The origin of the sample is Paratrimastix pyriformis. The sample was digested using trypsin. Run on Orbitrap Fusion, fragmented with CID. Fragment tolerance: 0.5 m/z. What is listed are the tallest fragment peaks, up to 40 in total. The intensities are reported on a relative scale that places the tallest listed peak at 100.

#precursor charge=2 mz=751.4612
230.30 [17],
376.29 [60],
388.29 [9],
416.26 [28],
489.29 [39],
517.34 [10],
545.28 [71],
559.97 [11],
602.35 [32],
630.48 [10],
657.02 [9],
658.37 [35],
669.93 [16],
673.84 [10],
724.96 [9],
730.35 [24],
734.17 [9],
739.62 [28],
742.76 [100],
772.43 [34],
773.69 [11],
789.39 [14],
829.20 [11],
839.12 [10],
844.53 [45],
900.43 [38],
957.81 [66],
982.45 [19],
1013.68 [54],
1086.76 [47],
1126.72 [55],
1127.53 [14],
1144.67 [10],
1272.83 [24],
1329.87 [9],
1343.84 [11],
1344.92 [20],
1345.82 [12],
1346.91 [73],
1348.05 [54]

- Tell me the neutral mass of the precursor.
  Computed: 1500.908 Da. Method: (m/z − 1.00728) × 2.

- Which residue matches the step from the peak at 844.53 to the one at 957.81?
  Measured gap 113.28 versus residue mass 113.08: a match to leucine or isoleucine (L/I).

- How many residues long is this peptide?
  Residue count: 8.

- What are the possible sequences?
  (+229.16)-WELNQLLK(+229.16)
Confidence: 0.99

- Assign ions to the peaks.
  y1 (376.29) | a1 (388.29) | b1 (416.26) | y2 (489.29) | a2 (517.34) | b2 (545.28) | y3 (602.35) | a3 (630.48) | b3 (658.37) | y4 (730.35) | precursor-H2O²⁺ (742.76) | b4 (772.43) | y5 (844.53) | b5 (900.43) | y6 (957.81) | b6 (1013.68) | y7 (1086.76) | b7 (1126.72) | b7 13C (1127.53)

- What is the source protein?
  RNA helicase (PAPYR_216, A0ABQ8UV61), residues 312 to 319.

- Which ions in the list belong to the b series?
  b1, b2, b3, b4, b5, b6 and b7.

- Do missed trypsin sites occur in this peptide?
  Zero missed sites.

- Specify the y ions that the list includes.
  y1, y2, y3, y4, y5, y6 and y7.